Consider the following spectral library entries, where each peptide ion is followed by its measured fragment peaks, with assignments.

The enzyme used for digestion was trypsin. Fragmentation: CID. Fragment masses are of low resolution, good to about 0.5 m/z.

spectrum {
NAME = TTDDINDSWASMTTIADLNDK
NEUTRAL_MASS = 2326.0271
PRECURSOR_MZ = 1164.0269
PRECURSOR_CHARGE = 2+
489.20; I=17,
604.04; I=20 <y5>,
675.05; I=82 <y6>,
676.10; I=43 <y6 13C>,
788.19; I=23 <y7>,
789.16; I=15 <y7 13C>,
889.21; I=31 <y8>,
890.15; I=19 <y8 13C>,
945.03; I=17,
990.19; I=31 <y9>,
991.22; I=29,
992.17; I=16,
1005.20; I=21 <y18²⁺>,
1030.16; I=15 <b9-H2O>,
1048.16; I=21 <b9>,
1063.73; I=15,
1078.23; I=15,
1095.42; I=63,
1101.11; I=17 <b10-H2O>,
1102.22; I=19 <b10-NH3>,
1110.30; I=19,
1114.39; I=21,
1117.27; I=15,
1119.29; I=32 <b10>,
1120.31; I=19 <b10 13C>,
1121.17; I=26 <y10>,
1122.30; I=34,
1123.32; I=24,
1124.44; I=50,
1125.54; I=24,
1127.27; I=18,
1132.06; I=21,
1132.84; I=30,
1133.85; I=18,
1135.04; I=22,
1136.04; I=25,
1137.05; I=24,
1137.98; I=21,
1138.78; I=25,
1140.31; I=21,
1141.38; I=29,
1142.22; I=17,
1144.03; I=25,
1144.97; I=17,
1145.91; I=32,
1146.60; I=64,
1147.56; I=28,
1208.25; I=55 <y11>,
1209.26; I=36 <y11 13C>,
1236.41; I=100,
1237.19; I=19,
1279.22; I=47 <y12>,
1280.24; I=33 <y12 13C>,
1281.28; I=16,
1302.02; I=16,
1305.03; I=15,
1402.97; I=19,
1465.27; I=19 <y13>,
1466.27; I=25,
1553.27; I=15,
1617.28; I=15,
1634.32; I=17,
1635.23; I=15,
1636.23; I=18
}
Chance of being right: 0.99

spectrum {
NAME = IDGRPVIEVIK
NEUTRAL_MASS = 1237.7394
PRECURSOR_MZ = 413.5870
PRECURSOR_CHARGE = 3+
146.97; I=1,
157.00; I=3,
159.02; I=2,
182.99; I=4,
185.09; I=18,
186.19; I=3,
201.07; I=5 <a2>,
207.06; I=1,
213.07; I=15,
214.10; I=2,
226.06; I=1,
229.02; I=8 <b2>,
244.04; I=13,
263.02; I=1,
294.00; I=1,
301.00; I=3,
319.50; I=2,
320.26; I=1,
321.74; I=7,
326.06; I=1,
330.61; I=3,
359.14; I=2,
371.10; I=4,
376.18; I=2,
392.27; I=16,
396.01; I=2,
399.27; I=3 <y7²⁺>,
402.32; I=1,
403.18; I=2,
403.97; I=2,
404.86; I=6,
405.77; I=4,
406.71; I=1,
407.60; I=11 <parent-H2O³⁺>,
441.16; I=2,
442.07; I=1,
456.10; I=8,
457.04; I=3,
473.21; I=2,
488.03; I=4,
490.18; I=2,
496.66; I=2,
497.50; I=2,
501.80; I=2,
502.78; I=3,
505.68; I=53 <y9²⁺>,
506.35; I=31,
507.15; I=3,
554.29; I=4,
555.54; I=2,
563.12; I=74 <y10²⁺>,
563.88; I=100,
580.05; I=2,
583.10; I=11,
584.08; I=4,
602.12; I=3,
613.15; I=36,
614.11; I=17,
615.13; I=6,
616.06; I=2,
639.08; I=2,
642.15; I=9,
643.10; I=5,
712.12; I=2
}
Chance of being right: 0.98

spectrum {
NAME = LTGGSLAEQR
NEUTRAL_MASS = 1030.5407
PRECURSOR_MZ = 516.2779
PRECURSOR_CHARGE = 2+
175.00; I=6 <y1>,
187.13; I=7,
200.10; I=4,
203.04; I=15,
215.06; I=17 <b2>,
215.97; I=3,
246.14; I=5,
271.00; I=4,
303.06; I=9 <y2>,
316.96; I=5,
370.08; I=3,
395.14; I=3,
398.07; I=4 <b5-H2O>,
400.22; I=6,
402.10; I=15,
409.21; I=5,
415.88; I=12,
430.11; I=21,
431.09; I=4,
432.12; I=14 <y3>,
436.85; I=14,
450.76; I=3,
459.40; I=14,
460.19; I=8,
466.09; I=4,
468.27; I=3,
471.60; I=4,
477.83; I=3,
483.17; I=3,
485.83; I=19,
493.17; I=7,
494.31; I=9,
498.31; I=17,
499.12; I=16,
500.01; I=8,
501.10; I=4,
503.10; I=20 <y4>,
503.96; I=7 <y4 13C>,
505.05; I=4,
506.37; I=6,
507.35; I=100 <parent-H2O²⁺>,
508.18; I=48,
510.94; I=4,
529.17; I=5 <b6>,
570.74; I=3,
582.14; I=3 <b7-H2O>,
600.10; I=3,
603.12; I=49,
604.11; I=19,
616.17; I=7 <y5>,
703.11; I=4,
710.99; I=4,
716.14; I=10,
717.26; I=4,
729.15; I=4,
760.10; I=5,
788.09; I=3,
817.18; I=49 <y8>,
818.18; I=20 <y8 13C>,
819.10; I=6,
830.23; I=37,
831.21; I=15,
832.22; I=4,
918.10; I=4
}
Chance of being right: 0.99